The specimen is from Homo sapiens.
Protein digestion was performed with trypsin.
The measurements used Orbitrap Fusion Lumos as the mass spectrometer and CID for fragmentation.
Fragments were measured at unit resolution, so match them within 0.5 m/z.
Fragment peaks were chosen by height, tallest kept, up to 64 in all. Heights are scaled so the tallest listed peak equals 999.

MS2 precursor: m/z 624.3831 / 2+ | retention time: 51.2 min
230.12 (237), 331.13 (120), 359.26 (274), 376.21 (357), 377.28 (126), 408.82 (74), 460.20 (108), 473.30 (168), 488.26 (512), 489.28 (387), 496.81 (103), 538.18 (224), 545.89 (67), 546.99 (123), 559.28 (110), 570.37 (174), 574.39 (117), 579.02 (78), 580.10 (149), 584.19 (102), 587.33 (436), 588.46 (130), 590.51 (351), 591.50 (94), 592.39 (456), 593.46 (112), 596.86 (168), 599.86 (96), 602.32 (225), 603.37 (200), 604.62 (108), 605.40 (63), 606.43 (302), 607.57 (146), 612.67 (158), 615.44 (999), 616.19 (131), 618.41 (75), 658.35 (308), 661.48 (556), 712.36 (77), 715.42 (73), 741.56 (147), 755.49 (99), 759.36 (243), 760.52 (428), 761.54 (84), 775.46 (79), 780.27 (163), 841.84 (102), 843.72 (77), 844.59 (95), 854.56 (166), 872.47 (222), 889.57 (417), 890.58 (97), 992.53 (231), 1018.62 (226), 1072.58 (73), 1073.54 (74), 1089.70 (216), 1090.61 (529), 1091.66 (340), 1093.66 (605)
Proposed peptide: (tmt)-EEVATLK(tmt)
P(correct): 99%
PTMs: a TMT 6/10/11-plex tag on the N-terminus and a TMT 6/10/11-plex tag on K7; Elemental formula: C50[13C]8H100N10[15N]2O17; Mass error: -1.8 ppm; Intensity explained: 45%; Backbone bonds with an ion: 6 of 6; Protein: Protein FAM76A (FAM76A, Q8TAV0); Protein positions: 223-229; Organism: Homo sapiens; Measured neutral mass: 1246.752 Da; Stretches of unproven order: none
Ion assignments: 331.13 (a1 or y4++), 359.26 (b1), 376.21 (y1), 377.28 (y1 isotope), 460.20 (a2), 488.26 (b2), 559.28 (a3), 587.33 (b3), 588.46 (b3 isotope), 590.51 (y3), 591.50 (y3 isotope), 615.44 (precursor-H2O++), 658.35 (b4), 661.48 (y4), 759.36 (b5), 760.52 (y5), 761.54 (y5 isotope), 854.56 (b6-H2O), 872.47 (b6), 889.57 (y6), 890.58 (y6 isotope)